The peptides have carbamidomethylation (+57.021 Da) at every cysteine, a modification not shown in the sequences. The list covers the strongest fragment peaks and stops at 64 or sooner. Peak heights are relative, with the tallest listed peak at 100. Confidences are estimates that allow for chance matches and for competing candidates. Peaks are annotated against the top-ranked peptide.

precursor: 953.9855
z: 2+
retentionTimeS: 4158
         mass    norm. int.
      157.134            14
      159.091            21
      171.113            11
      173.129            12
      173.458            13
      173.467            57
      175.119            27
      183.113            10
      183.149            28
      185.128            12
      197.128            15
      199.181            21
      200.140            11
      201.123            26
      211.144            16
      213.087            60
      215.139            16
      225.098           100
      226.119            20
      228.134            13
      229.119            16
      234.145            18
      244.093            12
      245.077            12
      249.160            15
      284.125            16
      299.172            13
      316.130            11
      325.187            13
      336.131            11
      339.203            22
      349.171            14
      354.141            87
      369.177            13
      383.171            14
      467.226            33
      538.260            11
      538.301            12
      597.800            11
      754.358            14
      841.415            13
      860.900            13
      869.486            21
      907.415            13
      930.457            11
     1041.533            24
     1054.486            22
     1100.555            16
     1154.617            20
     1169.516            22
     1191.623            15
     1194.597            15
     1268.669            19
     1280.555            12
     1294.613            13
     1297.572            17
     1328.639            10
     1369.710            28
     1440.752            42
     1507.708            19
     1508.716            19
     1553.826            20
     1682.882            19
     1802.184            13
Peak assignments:
175.119	y1
538.301	y4
869.486	y7
1041.533	y9
1154.617	y10
1268.669	y11
1369.710	y12
1440.752	y13
1553.826	y14
1682.882	y15
225.098	b2
354.141	b3
467.226	b4
538.260	b5
336.131	b3-H2O
Best hit: SHEIATNLGDFAISLYR (0.99)
Matched intensity: 36%
Bonds covered: 10 of 16
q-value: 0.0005
Measured neutral mass: 1905.956 Da
Specificity: one end was not made by the enzyme

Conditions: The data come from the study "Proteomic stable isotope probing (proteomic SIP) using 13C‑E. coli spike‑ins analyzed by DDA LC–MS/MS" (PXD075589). Experimental condition: organism: mouse gut microbiome with Escherichia coli spike-in; material: feces peptides spiked with E. coli peptides; treatment: 13C-labeled E. coli peptide spike-in; dose: 2 atom% 13C. Protease for the digest: trypsin. Fragmentation by HCD; spectra measured on Orbitrap Fusion.